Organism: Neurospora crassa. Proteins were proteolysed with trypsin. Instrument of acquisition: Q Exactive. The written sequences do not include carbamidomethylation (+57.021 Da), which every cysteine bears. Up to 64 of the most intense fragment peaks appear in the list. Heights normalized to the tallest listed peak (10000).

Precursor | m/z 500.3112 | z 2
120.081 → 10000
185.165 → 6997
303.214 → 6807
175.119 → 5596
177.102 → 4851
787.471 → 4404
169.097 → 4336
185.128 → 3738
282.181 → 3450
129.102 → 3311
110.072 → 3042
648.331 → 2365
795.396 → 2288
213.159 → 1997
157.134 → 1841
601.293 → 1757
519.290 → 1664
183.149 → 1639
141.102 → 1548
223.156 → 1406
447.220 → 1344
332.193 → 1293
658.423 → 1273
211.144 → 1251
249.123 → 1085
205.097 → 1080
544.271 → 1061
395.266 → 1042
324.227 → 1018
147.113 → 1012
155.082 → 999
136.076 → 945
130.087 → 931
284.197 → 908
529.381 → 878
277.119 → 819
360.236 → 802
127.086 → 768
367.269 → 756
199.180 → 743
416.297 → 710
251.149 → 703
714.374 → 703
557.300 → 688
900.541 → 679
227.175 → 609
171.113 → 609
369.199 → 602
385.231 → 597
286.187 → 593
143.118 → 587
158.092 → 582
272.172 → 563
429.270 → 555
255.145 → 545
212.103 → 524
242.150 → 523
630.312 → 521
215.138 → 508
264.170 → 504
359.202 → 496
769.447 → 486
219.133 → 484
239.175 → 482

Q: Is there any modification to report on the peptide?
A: No, none.

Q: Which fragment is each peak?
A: 158.092 (y1-NH3); 175.119 (y1); 185.165 (a2); 213.159 (b2); 286.187 (y2-NH3); 303.214 (y2); 385.231 (y6-H2O^2); 416.297 (y3); 529.381 (y4); 658.423 (y5); 769.447 (y6-H2O); 787.471 (y6); 900.541 (y7)

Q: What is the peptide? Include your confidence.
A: VIEEIIKR
Posterior probability: 90%
Lower-ranked matches: IVEELIRK [10%]
The evidence is split between these peptides.

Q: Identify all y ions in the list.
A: y1, y2, y3, y4, y5, y6 and y7.

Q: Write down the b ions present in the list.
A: b2.

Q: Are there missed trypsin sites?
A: 1 found, after K7.